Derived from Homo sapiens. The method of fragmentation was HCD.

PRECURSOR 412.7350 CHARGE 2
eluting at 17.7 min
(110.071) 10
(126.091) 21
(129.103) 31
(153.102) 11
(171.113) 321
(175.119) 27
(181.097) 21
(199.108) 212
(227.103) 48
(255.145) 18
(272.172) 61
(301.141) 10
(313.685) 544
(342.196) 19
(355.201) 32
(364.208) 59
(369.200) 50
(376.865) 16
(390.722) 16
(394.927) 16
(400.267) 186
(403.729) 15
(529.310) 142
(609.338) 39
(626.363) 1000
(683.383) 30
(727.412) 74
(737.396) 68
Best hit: PTPEKPR (prob. 99%)
Modified residues: none; Monoisotopic mass: 823.4552 Da; Mass error: +0.3 ppm; Intensity explained: 90%; From protein: SWI/SNF complex subunit SMARCC2 (SMARCC2, Q8TAQ2); Protein positions: 229-235; Taxon: Homo sapiens; Order not shown by the fragments: none
Assignments:
ion	m/z
a2	171.113
y1	175.119
b2-18	181.097
b2	199.108
int PE	227.103
y2-17	255.145
y2	272.172
y5^2	313.685
y6-18^2	355.201
y6^2	364.208
y3	400.267
p-18^2	403.729
y4	529.310
y5-17	609.338
y5	626.363
y6	727.412